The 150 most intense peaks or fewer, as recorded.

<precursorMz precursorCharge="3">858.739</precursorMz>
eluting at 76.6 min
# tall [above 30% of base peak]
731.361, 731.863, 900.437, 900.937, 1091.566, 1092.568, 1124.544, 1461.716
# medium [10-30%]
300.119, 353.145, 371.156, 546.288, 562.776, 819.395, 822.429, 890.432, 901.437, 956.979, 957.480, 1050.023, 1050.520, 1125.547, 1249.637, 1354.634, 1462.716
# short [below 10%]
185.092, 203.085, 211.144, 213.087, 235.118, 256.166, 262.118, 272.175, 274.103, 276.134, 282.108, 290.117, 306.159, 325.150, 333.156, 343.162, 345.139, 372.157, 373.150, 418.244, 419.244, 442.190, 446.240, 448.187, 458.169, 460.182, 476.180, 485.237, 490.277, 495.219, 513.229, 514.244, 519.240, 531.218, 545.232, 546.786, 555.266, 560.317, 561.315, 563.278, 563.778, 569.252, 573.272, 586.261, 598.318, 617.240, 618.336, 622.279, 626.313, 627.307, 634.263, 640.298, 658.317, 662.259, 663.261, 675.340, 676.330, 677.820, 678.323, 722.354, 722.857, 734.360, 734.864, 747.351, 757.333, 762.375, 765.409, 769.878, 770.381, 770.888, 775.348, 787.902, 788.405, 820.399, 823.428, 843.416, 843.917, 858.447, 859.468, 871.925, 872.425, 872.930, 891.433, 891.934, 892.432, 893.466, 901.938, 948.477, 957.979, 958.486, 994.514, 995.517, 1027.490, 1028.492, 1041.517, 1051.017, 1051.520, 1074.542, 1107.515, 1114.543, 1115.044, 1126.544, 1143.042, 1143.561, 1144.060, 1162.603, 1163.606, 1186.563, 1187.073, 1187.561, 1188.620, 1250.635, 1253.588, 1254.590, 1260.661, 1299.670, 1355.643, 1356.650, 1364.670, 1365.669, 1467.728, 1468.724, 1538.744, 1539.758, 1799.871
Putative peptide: MASGEWIGGFALTEPHAGSDASNLR
Confidence in the match: 99%
Calculated mass: 2573.1969 Da
Share of listed intensity explained: 48%
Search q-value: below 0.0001
From protein: 3-sulfinopropanoyl-CoA desulfinase (Pden_2906, A1B646)
Precursor neutral mass: 2573.195 Da
Stretches of unproven order: M1-A2, A21-R25
Peak labels: {"203.085": "b(2)", "262.118": "int. GGF", "274.103": "int. SGE", "276.134": "int. GFA", "290.117": "b(3)", "333.156": "int. GGFA", "345.139": "int. ASGE", "373.150": "int. GEW", "448.187": "a(5)", "458.169": "b(5)-H2O", "460.182": "int. SGEW", "476.180": "b(5)", "514.244": "y(10)²⁺", "560.317": "y(5)", "561.315": "y(5)+i", "562.776": "y(11)²⁺", "563.278": "y(11)²⁺+i", "563.778": "y(11)²⁺+2i", "634.263": "a(6)", "658.317": "y(6)-NH3", "662.259": "b(6)", "663.261": "b(6)+i", "675.340": "y(6)", "677.820": "y(13)²⁺", "678.323": "y(13)²⁺+i", "734.360": "y(14)²⁺", "734.864": "y(14)²⁺+i", "747.351": "a(7)", "757.333": "b(7)-H2O", "762.375": "y(7)", "769.878": "y(15)²⁺", "770.381": "y(15)²⁺+i", "770.888": "y(15)²⁺+2i", "775.348": "b(7)", "819.395": "y(8)", "820.399": "y(8)+i", "843.416": "y(16)²⁺", "843.917": "y(16)²⁺+i", "871.925": "y(17)²⁺", "872.425": "y(17)²⁺+i", "872.930": "y(17)²⁺+2i", "890.432": "y(9)", "891.433": "y(9)+i", "892.432": "y(9)+2i", "900.437": "y(18)²⁺", "900.937": "y(18)²⁺+i", "901.437": "y(18)²⁺+2i", "901.938": "y(18)²⁺+3i", "956.979": "y(19)²⁺", "957.480": "y(19)²⁺+i", "957.979": "y(19)²⁺+2i", "958.486": "y(19)²⁺+3i", "1027.490": "y(10)", "1028.492": "y(10)+i", "1050.023": "y(20)²⁺", "1050.520": "y(20)²⁺+i", "1051.017": "y(20)²⁺+2i", "1051.520": "y(20)²⁺+3i", "1107.515": "y(11)-NH3", "1114.543": "y(21)²⁺", "1115.044": "y(21)²⁺+i", "1124.544": "y(11)", "1125.547": "y(11)+i", "1126.544": "y(11)+2i", "1143.042": "y(22)²⁺", "1186.563": "y(23)²⁺", "1187.073": "y(23)²⁺+i", "1253.588": "y(12)", "1254.590": "y(12)+i", "1354.634": "y(13)", "1355.643": "y(13)+i", "1356.650": "y(13)+2i", "1467.728": "y(14)", "1468.724": "y(14)+i", "1538.744": "y(15)", "1539.758": "y(15)+i", "1799.871": "y(18)"}
Likely interfering peptide: AAIPDSAPTAGFQALMR/2 at m/z 858.94, with b(3) 256.166, y(2) 306.159, y(3) 419.244, y(4) 490.277, y(5) 618.336, b(7) 626.313, y(6) 765.409, y(7) 822.429, y(8) 893.466, y(9) 994.514, y(10) 1091.566, y(11) 1162.603, y(12) 1249.637, y(13) 1364.670, y(14) 1461.716

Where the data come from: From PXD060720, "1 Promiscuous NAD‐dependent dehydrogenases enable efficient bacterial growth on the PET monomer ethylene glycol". Sample species: Paracoccus denitrificans SD1. The peptides come from proteins digested with trypsin. Fragmentation by HCD; spectra measured on Orbitrap Exploris 480.